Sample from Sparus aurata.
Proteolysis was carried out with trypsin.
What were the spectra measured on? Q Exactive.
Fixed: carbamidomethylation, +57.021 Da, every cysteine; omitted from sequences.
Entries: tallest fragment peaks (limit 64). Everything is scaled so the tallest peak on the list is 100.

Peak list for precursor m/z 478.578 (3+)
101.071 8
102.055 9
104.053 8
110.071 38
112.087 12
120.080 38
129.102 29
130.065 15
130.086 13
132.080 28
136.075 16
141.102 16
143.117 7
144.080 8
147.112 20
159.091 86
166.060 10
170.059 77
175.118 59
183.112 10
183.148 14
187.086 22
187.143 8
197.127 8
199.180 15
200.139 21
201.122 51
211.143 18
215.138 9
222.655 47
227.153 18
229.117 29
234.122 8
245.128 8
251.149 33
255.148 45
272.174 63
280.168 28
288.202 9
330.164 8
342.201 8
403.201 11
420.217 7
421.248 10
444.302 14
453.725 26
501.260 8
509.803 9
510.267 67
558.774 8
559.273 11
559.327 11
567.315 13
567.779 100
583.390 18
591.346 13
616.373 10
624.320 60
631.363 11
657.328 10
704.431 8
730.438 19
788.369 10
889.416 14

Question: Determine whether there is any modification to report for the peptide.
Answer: No modification to report.

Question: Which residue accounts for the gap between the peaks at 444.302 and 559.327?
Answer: Subtraction gives 115.025, which matches the residue mass of aspartate (D) (115.027).

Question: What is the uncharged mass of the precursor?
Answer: 1432.712 Da, calculated as (m/z − 1.00728) × 3.

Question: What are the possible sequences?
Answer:
#1 WIDLTMDDIRR | 0.99

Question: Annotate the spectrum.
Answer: 175.12 y1 | 444.30 y3 | 222.66 y3++ | 559.33 y4 | 280.17 y4++ | 403.20 y6++ | 453.73 y7++ | 510.27 y8++ | 567.78 y9++ | 624.32 y10++ | 657.33 y5-NH3 | 788.37 y6-NH3 | 889.42 y7-NH3 | 501.26 y8-H2O++ | 558.77 y9-H2O++ | 272.17 a2 | 187.14 LT-CO internal | 197.13 LT-H2O internal | 201.12 ID-CO internal | 215.14 LT internal | 229.12 ID internal | 330.16 DLT internal | 342.20 IDL internal | 104.05 M immonium | 112.09 R-NH3 immonium | 159.09 W immonium | 559.27 y9-H2O++ isotope

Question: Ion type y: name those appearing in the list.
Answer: y1, y3, y4, y6, y7, y8, y9 and y10.

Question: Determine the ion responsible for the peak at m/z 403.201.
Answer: You are looking at y6++ at m/z 403.201, which corresponds to the last 6 residues (MDDIRR), charge 2+.

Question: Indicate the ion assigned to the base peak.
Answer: The peak at m/z 567.779 is y9++: the last 9 residues (DLTMDDIRR), charge 2+.